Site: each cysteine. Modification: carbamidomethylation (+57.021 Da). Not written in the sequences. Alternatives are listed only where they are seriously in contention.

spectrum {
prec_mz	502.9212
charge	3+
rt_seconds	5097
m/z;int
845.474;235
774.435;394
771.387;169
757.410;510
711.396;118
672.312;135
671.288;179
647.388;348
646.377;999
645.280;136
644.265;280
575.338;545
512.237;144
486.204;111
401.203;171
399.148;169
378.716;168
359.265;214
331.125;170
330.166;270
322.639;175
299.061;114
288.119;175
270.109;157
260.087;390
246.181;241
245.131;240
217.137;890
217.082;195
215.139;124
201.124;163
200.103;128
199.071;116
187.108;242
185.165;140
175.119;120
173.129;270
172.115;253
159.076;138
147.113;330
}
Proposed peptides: {"MLAGDSSAQASELVK": "low, 55%", "MLSGDASAQASELVK": "very low, 35%"}
The evidence is split between these peptides.
Measured neutral mass: 1505.742 Da
Peak labels (first sequence): 646.377 y6 | 217.137 a2 | 575.338 y5 | 757.410 y7-NH3 | 774.435 y7 | 260.087 int(GDS) | 147.113 y1 | 644.265 b7-H2O | 330.166 int(SEL) | 246.181 y2 | 245.131 b2 | 845.474 y8 | 359.265 y3 | 217.082 int(SE) | 288.119 int(ASE) | 401.203 int(ASEL) | 331.125 int(AGDS) | 378.716 y7-H2O^2 | 270.109 int(ASE-H2O) | 159.076 int(SA) | 200.103 int(AQ) | 199.071 int(SE-H2O)

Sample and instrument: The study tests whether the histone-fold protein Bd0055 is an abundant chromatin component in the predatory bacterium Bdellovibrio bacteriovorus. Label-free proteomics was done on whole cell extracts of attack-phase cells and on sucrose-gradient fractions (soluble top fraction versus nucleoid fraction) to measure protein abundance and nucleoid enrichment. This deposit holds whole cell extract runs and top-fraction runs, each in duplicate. Sample details: organism: Bdellovibrio bacteriovorus; material: cells; extract: whole cell extract; method: Q Exactive, HCD, 120 min gradient. Digestion enzyme: trypsin. The data were collected using HCD fragmentation.